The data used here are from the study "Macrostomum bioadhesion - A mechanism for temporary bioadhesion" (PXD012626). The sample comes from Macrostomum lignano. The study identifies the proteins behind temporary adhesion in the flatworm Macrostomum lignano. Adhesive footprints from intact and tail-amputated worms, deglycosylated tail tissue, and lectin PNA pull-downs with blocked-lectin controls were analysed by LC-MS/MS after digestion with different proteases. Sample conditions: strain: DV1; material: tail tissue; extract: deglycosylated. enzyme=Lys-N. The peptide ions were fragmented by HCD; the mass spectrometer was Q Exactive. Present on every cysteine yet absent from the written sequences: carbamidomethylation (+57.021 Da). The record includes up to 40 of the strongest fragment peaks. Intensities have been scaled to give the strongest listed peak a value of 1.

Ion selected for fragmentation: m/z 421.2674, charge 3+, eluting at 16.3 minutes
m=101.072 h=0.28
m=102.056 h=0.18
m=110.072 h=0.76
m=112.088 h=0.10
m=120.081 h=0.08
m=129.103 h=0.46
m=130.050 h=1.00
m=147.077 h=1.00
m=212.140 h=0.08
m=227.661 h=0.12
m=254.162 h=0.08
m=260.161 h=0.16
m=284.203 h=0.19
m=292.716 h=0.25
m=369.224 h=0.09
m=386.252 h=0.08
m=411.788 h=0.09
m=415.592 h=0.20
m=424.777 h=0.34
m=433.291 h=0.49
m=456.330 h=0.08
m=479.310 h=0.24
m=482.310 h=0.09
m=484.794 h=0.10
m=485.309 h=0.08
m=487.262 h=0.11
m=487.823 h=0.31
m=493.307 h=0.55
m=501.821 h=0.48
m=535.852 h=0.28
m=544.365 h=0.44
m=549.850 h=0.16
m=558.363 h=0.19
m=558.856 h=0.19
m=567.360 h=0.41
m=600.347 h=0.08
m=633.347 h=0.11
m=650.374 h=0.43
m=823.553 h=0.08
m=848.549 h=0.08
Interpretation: KTRIIPRHLQ (near certain)
Calculated monoisotopic mass: 1260.7779 Da; Explained intensity: 64%; Cleavages seen: 5 of 9; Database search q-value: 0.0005; Observed mass: 1260.780 Da; Cleavage: one end was not made by the enzyme
Peak identities:
mz,ion
101.072,immonium Q
110.072,immonium H
112.088,immonium R-NH3
130.050,y1-NH3
147.077,y1
212.140,b2-H2O
254.162,int(PR)
260.161,y2
369.224,b3-NH3
386.252,b3
415.592,p-NH3+++
424.777,b7-NH3++
433.291,b7++
482.310,b4-NH3
493.307,b8-NH3++
501.821,b8++
549.850,b9-NH3++
558.363,b9++
633.347,y5-NH3
650.374,y5
848.549,b7-NH3